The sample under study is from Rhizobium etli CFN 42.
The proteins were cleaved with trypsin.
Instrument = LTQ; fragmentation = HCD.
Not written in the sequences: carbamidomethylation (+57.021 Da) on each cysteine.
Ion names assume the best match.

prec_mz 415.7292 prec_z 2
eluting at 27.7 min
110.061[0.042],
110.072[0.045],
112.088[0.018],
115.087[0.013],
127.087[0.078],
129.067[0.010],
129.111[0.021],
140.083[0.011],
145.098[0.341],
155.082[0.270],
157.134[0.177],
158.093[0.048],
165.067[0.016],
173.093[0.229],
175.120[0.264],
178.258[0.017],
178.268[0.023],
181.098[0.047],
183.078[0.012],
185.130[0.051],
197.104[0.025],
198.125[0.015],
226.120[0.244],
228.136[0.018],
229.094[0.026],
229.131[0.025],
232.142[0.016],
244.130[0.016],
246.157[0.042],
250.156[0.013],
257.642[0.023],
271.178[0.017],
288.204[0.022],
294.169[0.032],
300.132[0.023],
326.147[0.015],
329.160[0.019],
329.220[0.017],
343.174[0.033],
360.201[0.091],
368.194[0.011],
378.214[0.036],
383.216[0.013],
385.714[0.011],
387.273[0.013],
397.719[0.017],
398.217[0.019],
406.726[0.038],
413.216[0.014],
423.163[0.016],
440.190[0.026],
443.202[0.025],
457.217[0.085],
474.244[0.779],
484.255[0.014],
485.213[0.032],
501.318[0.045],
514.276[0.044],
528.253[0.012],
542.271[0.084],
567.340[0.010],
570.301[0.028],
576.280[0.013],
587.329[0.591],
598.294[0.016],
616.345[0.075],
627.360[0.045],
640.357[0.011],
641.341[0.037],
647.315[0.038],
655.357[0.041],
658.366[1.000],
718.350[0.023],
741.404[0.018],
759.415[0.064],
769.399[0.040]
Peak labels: 658.366 -> y(6); 474.244 -> y(4); 587.329 -> y(5); 145.098 -> a(2); 155.082 -> b(2)-H2O; 175.120 -> y(1); 226.120 -> b(3)-H2O; 173.093 -> b(2); 157.134 -> int AI-CO; 360.201 -> y(3); 457.217 -> y(4)-NH3; 759.415 -> y(7); 185.130 -> int AI; 158.093 -> y(1)-NH3; 246.157 -> y(2); 406.726 -> precursor-H2O++; 641.341 -> y(6)-NH3; 343.174 -> y(3)-NH3; 294.169 -> y(5)++; 570.301 -> y(5)-NH3; 229.094 -> int NN; 229.131 -> y(2)-NH3; 300.132 -> int NNA; 228.136 -> int IN; 112.088 -> immonium R-NH3; 741.404 -> y(7)-H2O; 244.130 -> b(3); 413.216 -> int AINN
Best match: ATAINNAR - 99%
Formula: C33H59N13O12
Intensity explained: 79%
From protein: Hypothetical conserved protein (RHE_CH03368, Q2K4V5)
Further peaks fit a co-eluting peptide: GRDNVIR, charge 2, m/z 415.24; its peaks: 288.204 -> y(2); 329.160 -> b(3); 387.273 -> y(3); 443.202 -> b(4); 501.318 -> y(4); 542.271 -> b(5); 616.345 -> y(5); 655.357 -> b(6)